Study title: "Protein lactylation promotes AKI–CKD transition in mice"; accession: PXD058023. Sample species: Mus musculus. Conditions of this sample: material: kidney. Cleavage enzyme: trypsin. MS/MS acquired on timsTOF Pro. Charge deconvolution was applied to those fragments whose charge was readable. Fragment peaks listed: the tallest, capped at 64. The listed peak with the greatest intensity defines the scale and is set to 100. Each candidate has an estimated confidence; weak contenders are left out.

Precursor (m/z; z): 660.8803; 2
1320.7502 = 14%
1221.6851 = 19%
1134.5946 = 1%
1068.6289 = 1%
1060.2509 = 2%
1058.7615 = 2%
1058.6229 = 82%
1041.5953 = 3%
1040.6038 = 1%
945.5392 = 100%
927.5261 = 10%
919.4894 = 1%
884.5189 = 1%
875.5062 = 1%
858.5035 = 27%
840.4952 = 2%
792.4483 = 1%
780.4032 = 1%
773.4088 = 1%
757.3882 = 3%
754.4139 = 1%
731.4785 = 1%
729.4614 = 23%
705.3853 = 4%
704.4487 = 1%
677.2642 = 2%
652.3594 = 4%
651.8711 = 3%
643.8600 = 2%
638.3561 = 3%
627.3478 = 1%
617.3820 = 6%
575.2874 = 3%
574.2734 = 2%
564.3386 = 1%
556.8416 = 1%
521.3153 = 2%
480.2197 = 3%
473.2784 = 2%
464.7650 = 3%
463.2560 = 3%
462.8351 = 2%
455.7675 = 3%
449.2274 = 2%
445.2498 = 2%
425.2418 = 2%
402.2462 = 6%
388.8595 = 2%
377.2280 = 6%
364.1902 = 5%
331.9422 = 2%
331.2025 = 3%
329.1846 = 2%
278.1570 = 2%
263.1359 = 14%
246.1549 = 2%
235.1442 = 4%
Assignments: y3 +NIR (402.2462), y5 +LK[hydroxyisobutyryl] (729.4614), y6 +E (858.5035), y7 +S (945.5392), y7++ (473.2784), y8 +I (1058.6229), y9 +Y (1221.6851), b2 +VY (263.1359), b4 +IS (463.2560), b6 +EL (705.3853), y6-H2O (840.4952), y7-H2O (927.5261), y7-NH3++ (464.7650), y8-H2O (1040.6038), y8-NH3 (1041.5953), b4-H2O (445.2498), a2 (235.1442), precursor-H2O++ (651.8711), precursor-NH3++ (652.3594), precursor (1320.7502), internal K[hydroxyisobutyryl]N (329.1846), internal YIS (364.1902)
Sequences that fit:
1) VYISELK[hydroxyisobutyryl]NIR, 90%
Molecular formula: C60H101N15O18
Monoisotopic mass: 1319.7449 Da
Precursor mass error: +0.9 ppm
Backbone bonds with an ion: 7 of 9
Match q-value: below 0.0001
Protein match: Microtubule-actin cross-linking factor 1, isoforms 1/2/3/4 (Macf1, Q9QXZ0)
Protein positions: 1048-1057
Species: Mus musculus
Measured neutral mass: 1319.746 Da